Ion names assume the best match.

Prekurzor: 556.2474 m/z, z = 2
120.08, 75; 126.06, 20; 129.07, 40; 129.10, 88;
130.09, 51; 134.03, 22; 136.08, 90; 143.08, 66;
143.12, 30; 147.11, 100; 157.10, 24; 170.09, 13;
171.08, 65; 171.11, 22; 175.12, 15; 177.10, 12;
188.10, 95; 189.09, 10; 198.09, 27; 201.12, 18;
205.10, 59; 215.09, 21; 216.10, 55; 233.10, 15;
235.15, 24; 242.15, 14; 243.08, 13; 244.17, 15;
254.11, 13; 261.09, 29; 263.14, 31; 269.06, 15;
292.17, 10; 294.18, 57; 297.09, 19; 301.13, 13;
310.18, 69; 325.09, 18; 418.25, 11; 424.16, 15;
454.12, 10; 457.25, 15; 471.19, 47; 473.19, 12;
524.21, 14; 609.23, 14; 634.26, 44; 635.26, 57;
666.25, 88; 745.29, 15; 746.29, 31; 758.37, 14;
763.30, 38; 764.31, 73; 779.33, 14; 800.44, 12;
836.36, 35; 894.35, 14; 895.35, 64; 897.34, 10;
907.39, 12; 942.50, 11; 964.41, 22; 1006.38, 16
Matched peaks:
666.25 y8+
120.08 imm. F
205.10 b2+
836.36 y10+
964.41 y12+
175.12 y1+
779.33 y9+
609.23 y7+
907.39 y11+
177.10 a2+
Putative IDs: {"FGAGLGGCGCGGR": 0.99}
Molecular formula: C44H70N16O14S2; Theoretical neutral mass: 1110.4699 Da; Mass error: +9.3 ppm; Bond coverage: 7 of 12; Observed mass: 1110.480 Da; Residues the ladder does not order: G7-G12

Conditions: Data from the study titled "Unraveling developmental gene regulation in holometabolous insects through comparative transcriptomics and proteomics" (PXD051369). Sample from Bombyx mori. Experimental condition: material: whole animal; time: egg, freshly laid (white); stage: egg. The peptides result from digestion with trypsin. These are HCD spectra acquired on Orbitrap Exploris 480.